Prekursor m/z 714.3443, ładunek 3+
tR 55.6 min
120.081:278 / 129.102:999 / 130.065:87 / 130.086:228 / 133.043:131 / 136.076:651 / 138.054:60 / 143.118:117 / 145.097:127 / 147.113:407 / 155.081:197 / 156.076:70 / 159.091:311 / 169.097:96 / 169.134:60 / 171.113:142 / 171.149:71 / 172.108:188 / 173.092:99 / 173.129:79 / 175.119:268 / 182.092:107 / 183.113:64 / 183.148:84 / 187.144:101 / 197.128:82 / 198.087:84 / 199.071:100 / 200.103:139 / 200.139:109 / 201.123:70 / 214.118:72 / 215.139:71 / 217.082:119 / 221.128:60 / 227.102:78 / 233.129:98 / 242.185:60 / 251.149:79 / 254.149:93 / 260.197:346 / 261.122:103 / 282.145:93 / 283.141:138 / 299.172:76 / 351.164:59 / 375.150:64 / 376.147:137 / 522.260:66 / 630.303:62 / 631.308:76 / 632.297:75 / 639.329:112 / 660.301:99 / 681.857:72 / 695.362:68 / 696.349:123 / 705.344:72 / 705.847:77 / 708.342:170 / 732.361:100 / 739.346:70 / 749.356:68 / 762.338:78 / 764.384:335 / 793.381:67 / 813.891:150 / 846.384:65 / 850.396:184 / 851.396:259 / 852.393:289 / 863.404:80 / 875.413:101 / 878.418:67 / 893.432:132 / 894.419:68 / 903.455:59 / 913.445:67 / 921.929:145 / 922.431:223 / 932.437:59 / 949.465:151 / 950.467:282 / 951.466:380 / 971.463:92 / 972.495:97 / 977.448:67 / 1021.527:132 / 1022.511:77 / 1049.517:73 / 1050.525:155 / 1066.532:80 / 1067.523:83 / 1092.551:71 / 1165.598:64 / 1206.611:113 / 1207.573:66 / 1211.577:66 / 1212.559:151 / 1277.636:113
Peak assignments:
129.10 → y1-H2O
130.09 → y1-NH3
136.08 → immonium Y
147.11 → y1
159.09 → immonium W
172.11 → a2
182.09 → b2-H2O
200.10 → b2
242.19 → y2-H2O
260.20 → y2
282.15 → b3-NH3
299.17 → b3
639.33 → y11^2+
660.30 → b6-H2O
708.34 → precursor-H2O^3+
732.36 → y12^2+
764.38 → y6
813.89 → y13^2+
846.38 → b7-H2O
875.41 → y7-H2O
878.42 → y14^2+
893.43 → y7
921.93 → y15^2+
922.43 → y15^2+ isotope
971.46 → y16^2+
1021.53 → y8
1092.55 → y9
1206.61 → y10
1277.64 → y11
Peptide candidates:
  QAVSEYWANAKEPEYDLK (prob. 99%)
Chemical formula: C97H141N23O32
Theoretical neutral mass: 2140.0113 Da
Precursor error: -0.1 ppm
Taxon: Dicentrarchus labrax
Cleavage: one end was not made by the enzyme

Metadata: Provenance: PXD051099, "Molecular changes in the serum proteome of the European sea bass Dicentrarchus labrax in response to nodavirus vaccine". Taxon: Dicentrarchus labrax. The sample: material: blood serum. Digestion protease: trypsin. Note that the instrument was Orbitrap Exploris 480.